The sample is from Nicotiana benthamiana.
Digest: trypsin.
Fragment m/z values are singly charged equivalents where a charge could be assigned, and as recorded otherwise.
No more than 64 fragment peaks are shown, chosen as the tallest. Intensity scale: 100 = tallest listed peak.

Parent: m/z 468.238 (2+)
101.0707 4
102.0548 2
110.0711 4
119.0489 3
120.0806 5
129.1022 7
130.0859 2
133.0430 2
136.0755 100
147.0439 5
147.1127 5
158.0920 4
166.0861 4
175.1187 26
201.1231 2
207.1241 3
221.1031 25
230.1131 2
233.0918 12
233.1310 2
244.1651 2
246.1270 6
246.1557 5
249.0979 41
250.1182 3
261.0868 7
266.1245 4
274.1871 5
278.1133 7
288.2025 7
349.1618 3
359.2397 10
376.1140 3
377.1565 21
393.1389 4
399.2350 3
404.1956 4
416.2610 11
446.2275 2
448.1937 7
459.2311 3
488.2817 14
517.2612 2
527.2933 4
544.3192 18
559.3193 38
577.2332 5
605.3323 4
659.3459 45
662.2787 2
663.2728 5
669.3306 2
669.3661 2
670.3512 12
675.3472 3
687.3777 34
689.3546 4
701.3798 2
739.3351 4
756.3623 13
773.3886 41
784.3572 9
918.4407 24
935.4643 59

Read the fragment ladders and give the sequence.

The precursor sits at m/z 468.238 with charge 2+, so the neutral mass is 934.461 Da.

y ions, from the C-terminus, starting at water plus a proton (19.018):
y1 175.1187: +156.1009 = R
y2 246.1557: +71.0370 = A
y3 359.2397: +113.0840 = L/I
y4 488.2817: +129.0420 = E
y5 559.3193: +71.0376 = A
y6 687.3777: +128.0584 = Q
From the last y ion up to MH+: 248.09 = a gap consistent with M(+15.99) + T

b-ion ladder, read starting at the N-terminus, from a single proton (1.007):
b2 249.0979: +248.0906 = a gap consistent with M(+15.99) + T
b3 377.1565: +128.0586 = Q
b4 448.1937: +71.0372 = A
b5 577.2332: +129.0395 = E
MH+ - H2O - last b ion: 340.22 = a stretch that the mass alone does not identify

Sequence with mass gaps: (248.0906 Da)QAELAR. Leu and Ile weigh the same, so both are written L.

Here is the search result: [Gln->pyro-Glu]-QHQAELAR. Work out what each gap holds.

Gap 248.0906 -> [Gln->pyro-Glu]-QH (248.091)
Calculated mass 934.462 Da; observed 934.461 Da.

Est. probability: 99%
Annotation: 101.0707 is immonium Q, 102.0548 is immonium E, 110.0711 is immonium H, 158.0920 is y1-NH3, 175.1187 is y1, 221.1031 is a2, 246.1557 is y2, 249.0979 is b2, 349.1618 is a3, 359.2397 is y3, 377.1565 is b3, 448.1937 is b4, 459.2311 is prec-H2O++, 488.2817 is y4, 559.3193 is y5, 577.2332 is b5, 669.3661 is y6-H2O, 670.3512 is y6-NH3, 687.3777 is y6, 935.4643 is prec